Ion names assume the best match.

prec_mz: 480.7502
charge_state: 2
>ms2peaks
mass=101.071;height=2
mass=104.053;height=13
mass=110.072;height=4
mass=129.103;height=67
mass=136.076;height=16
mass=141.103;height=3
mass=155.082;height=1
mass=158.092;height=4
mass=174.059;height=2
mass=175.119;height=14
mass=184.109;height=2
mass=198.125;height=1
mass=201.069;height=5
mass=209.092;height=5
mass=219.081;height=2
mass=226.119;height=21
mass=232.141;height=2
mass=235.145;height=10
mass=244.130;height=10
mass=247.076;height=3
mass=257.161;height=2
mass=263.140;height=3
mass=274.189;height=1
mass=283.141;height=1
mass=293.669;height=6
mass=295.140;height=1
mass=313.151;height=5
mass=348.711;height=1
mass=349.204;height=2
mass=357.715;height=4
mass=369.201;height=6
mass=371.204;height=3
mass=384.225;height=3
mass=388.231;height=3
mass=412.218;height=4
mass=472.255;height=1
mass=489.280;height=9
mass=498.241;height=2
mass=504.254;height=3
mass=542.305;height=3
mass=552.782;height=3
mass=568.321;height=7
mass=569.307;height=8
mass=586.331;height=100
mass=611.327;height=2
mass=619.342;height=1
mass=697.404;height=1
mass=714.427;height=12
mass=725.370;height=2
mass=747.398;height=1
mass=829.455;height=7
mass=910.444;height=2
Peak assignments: 175.119 = y1, 274.189 = y2, 388.231 = y3, 489.280 = y4, 586.331 = y5, 293.669 = y5(2+), 714.427 = y6, 357.715 = y6(2+), 829.455 = y7, 247.076 = b2, 158.092 = y1-NH3, 257.161 = y2-NH3, 371.204 = y3-NH3, 472.255 = y4-NH3, 568.321 = y5-H2O, 569.307 = y5-NH3, 697.404 = y6-NH3, 348.711 = y6-H2O(2+), 349.204 = y6-NH3(2+), 219.081 = a2, 244.130 = internal DK, 295.140 = internal PTN-H2O, 313.151 = internal PTN, 412.218 = internal PTNV, 104.053 = imm(M)
Rank 1: MDKPTNVR
Estimated confidence: almost certain
Share of listed intensity explained: 56%
Backbone bonds with an ion: 7 of 7
Taxon: Neurospora crassa
Precursor neutral mass: 959.486 Da
Order taken from the database: none

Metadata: This one is from Neurospora crassa. Sample conditions: strain: FGSC 2489; genotype: wild type; medium: Vogel's salts, pre-grown on 2% sucrose; treatment: D-galacturonic acid + L-rhamnose; dose: 1 mM each; time: 2 minute. Protein cleavage by trypsin. Analysis was carried out on Q Exactive.